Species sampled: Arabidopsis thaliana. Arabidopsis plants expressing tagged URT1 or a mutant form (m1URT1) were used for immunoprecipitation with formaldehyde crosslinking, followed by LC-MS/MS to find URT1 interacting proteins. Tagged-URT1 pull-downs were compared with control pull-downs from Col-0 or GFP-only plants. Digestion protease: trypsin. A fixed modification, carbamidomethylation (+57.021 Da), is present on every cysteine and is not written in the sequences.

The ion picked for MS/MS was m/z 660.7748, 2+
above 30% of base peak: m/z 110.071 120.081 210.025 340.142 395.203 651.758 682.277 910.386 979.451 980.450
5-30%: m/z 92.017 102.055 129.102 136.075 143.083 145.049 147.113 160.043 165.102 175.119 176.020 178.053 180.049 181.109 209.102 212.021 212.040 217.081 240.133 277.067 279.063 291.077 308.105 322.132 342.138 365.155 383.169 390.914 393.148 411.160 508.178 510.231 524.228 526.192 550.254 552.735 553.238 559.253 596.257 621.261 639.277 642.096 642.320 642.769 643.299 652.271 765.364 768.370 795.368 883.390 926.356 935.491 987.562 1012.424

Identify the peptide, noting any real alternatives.
ESGHDLGDN[Deamidated]GYR
Reliability: very high
Other candidates: none in contention

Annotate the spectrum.
102.055  a1+
110.071  immonium H
136.075  immonium Y
175.119  y1+
217.081  b2+
383.169  a4+
393.148  b4-H2O+
395.203  y3+
411.160  b4+
508.178  b5-H2O+
510.231  y4+
524.228  y9++
526.192  b5+
552.735  y10++
553.238  y10++ isotope
596.257  y11++
621.261  b6-H2O+
639.277  b6+
651.758  precursor-H2O++
652.271  precursor-NH3++
682.277  y6+
795.368  y7+
910.386  y8+
926.356  b9+

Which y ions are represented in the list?
y1, y3, y4, y6, y7, y8, y9, y10 and y11.